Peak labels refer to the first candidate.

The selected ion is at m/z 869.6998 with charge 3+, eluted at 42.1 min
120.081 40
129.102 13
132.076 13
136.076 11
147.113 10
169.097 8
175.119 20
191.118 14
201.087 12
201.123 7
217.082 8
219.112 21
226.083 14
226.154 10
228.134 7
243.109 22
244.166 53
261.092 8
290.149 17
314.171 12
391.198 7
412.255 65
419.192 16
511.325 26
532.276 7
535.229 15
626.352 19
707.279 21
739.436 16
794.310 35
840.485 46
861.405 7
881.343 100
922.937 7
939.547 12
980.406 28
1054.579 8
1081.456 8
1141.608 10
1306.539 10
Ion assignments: 175.119 = y1 +R | 535.229 = y4 +NMD | 707.279 = y6 +GD | 794.310 = y7 +S | 881.343 = y8 +S | 980.406 = y9 +V | 1081.456 = y10 +T | 219.112 = b2 +AF | 290.149 = b3 +A | 419.192 = b4 +E | 532.276 = b5 +L | 1306.539 = y12-NH3 | 191.118 = a2 | 391.198 = a4 | 201.087 = int(AE) | 201.123 = int(TV) | 243.109 = int(QN) | 261.092 = int(ME) | 314.171 = int(AEL) | 120.081 = F immonium
Potential peptides:
1. AFAELMETEMMQNTVSSGDNMDR | firm
Modifications: none; Chemical formula: C104H167N29O41S4; Error: +0.7 ppm; Bonds covered: 11 of 22; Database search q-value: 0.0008; Neutral mass: 2606.078 Da

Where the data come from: Proteolytic enzyme: trypsin. Data acquired on Orbitrap Fusion.